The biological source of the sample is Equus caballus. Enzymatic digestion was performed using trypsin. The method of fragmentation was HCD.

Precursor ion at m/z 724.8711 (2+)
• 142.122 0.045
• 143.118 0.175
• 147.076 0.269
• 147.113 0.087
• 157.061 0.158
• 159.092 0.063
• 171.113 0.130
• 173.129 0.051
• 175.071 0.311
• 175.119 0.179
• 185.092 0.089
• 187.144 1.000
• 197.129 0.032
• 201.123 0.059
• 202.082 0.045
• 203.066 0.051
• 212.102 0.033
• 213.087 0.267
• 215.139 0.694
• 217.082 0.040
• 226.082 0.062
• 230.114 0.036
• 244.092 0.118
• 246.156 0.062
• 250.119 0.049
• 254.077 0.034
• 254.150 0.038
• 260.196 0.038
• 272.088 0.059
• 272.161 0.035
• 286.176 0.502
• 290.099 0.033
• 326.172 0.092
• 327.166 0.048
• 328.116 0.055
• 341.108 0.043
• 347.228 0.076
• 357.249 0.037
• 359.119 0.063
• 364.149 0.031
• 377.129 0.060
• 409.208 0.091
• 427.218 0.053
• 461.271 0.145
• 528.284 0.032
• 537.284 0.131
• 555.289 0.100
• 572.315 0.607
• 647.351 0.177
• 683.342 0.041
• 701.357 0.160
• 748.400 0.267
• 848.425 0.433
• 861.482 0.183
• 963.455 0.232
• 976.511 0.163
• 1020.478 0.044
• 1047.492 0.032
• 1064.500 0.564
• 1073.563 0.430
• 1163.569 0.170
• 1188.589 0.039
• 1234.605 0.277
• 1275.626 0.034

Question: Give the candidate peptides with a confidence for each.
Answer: TIAVTDFEPTQAR
Match confidence: 0.99
Next best: none close

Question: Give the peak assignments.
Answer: a2 (187.144), b2 (215.139), y5 (572.315), y9 (1064.500), b3 (286.176), y7 (848.425), y11 (1234.605), y8 (963.455), y1 (175.119), internal AV-CO (143.118), y10 (1163.569), y6 (701.357), internal AV (171.113), y5-NH3 (555.289), y2 (246.156), internal VT (201.123), internal VT-CO (173.129), internal PTQ (327.166), y6-H2O (683.342), internal TD (217.082), internal AVT-H2O (254.150), internal TQ (230.114), internal AVT (272.161), internal TQ-H2O (212.102), b2-H2O (197.129), internal TDF (364.149)
Likely also present: SSSDPDLTWNSLK/2 at m/z 725.34, with y1 (147.113), b2 (175.071), y2 (260.196), y3 (347.228), b4 (377.129), y4 (461.271), y5 (647.351), y6 (748.400), y7 (861.482), y8 (976.511), y9 (1073.563), y10 (1188.589), y11 (1275.626)